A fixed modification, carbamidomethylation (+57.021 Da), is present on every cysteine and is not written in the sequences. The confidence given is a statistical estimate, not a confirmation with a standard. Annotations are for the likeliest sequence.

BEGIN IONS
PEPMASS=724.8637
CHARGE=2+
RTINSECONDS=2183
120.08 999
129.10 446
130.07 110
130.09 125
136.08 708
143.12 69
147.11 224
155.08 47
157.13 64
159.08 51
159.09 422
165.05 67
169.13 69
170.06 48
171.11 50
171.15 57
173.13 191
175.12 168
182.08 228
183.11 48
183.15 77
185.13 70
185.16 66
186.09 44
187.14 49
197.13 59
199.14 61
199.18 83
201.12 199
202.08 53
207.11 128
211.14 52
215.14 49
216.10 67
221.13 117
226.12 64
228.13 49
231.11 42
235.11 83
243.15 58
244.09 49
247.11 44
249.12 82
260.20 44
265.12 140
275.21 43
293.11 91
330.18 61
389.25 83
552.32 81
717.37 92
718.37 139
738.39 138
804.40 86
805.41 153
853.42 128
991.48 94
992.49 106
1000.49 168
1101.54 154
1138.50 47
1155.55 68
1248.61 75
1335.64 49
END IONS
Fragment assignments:
y1: 147.11
y2: 275.21
y4: 552.32
y5: 738.39
y6: 853.42
y7: 1000.49
y8: 1101.54
y9: 1248.61
y10: 1335.64
b2: 201.12
y1-H2O: 129.10
y1-NH3: 130.09
b2-H2O: 183.11
b3-H2O: 330.18
a2: 173.13
int(SF-CO): 207.11
int(FT-CO): 221.13
int(FT-H2O): 231.11
int(SF): 235.11
int(NK): 243.15
int(FT): 249.12
F immonium: 120.08
Y immonium: 136.08
W immonium: 159.09
Candidate: LSFTFDWYNKK
Reliability: very high, 99%
Runners-up: none found
Backbone bonds with an ion: 9 of 10
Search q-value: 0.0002
Observed mass: 1447.713 Da
Stretches of unproven order: Y8-N9

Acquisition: Digestion was done with trypsin. Spectra from Q Exactive HF, fragmentation method HCD.